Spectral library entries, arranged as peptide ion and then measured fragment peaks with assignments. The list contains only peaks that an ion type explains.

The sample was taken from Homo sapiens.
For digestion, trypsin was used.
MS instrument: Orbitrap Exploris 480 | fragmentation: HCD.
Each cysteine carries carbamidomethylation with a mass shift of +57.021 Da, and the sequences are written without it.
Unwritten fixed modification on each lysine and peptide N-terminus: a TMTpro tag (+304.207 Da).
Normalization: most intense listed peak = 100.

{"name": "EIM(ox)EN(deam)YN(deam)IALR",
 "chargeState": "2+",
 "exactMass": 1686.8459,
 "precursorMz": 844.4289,
 "ms2": [[136.075,33,"immonium Y"],[158.092,11,"y_1-NH3+"],[175.119,82,"y_1+"],[271.176,14,"y_2-NH3+"],[288.202,9,"y_2+"],[305.214,51,"intact tag"],[434.257,24,"b_1+"],[472.323,100,"y_4+"],[519.345,14,"a_2+"],[547.339,8,"b_2+"],[587.349,14,"y_5+"],[750.413,85,"y_6+"],[812.426,59,"parent-CH4SO++"],[865.441,9,"y_7+"],[874.443,23,"b_5-CH4SO+"],[938.438,8,"b_5+"],[1152.538,11,"b_7-CH4SO+"],[1216.536,8,"b_7+"]]}
Est. probability: 99%